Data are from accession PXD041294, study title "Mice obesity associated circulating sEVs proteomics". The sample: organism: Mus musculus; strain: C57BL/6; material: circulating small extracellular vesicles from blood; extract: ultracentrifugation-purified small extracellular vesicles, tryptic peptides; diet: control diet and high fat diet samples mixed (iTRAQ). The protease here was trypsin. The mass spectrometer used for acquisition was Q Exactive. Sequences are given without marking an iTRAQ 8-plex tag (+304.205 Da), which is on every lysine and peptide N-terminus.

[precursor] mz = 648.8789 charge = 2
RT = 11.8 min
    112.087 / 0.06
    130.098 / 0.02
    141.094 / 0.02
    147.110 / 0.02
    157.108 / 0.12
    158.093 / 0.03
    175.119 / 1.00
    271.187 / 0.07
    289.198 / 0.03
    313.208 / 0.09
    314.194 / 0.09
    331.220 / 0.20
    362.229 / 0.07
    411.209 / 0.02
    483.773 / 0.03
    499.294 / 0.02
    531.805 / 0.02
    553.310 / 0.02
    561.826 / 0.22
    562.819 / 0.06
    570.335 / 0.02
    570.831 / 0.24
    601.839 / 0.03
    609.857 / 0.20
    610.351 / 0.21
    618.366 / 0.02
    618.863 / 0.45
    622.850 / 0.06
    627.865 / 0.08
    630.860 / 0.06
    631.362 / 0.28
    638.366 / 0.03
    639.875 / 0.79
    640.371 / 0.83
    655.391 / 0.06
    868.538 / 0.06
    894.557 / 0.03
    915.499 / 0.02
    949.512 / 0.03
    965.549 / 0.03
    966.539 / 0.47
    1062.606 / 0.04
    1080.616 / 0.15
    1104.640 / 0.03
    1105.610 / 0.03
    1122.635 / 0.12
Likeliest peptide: GHRPVDRR
P(correct): 0.90
Next best: none found
Mods: only the fixed ones | Theoretical neutral mass: 1295.7478 Da | Precursor error: -3.5 ppm | Explained intensity: 66% | Cleavages seen: 5 of 7 | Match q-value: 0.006
Identified fragments: 112.087: immonium R-NH3 | 157.108: y1-H2O | 158.093: y1-NH3 | 175.119: y1 | 313.208: y2-H2O | 314.194: y2-NH3 | 331.220: y2 | 362.229: b1 | 483.773: b6++ | 499.294: b2 | 553.310: b7-NH3++ | 561.826: b7++ | 638.366: b3-NH3 | 639.875: precursor-H2O++ | 640.371: precursor-NH3++ | 655.391: b3 | 949.512: b6-NH3 | 966.539: b6 | 1104.640: b7-H2O | 1105.610: b7-NH3 | 1122.635: b7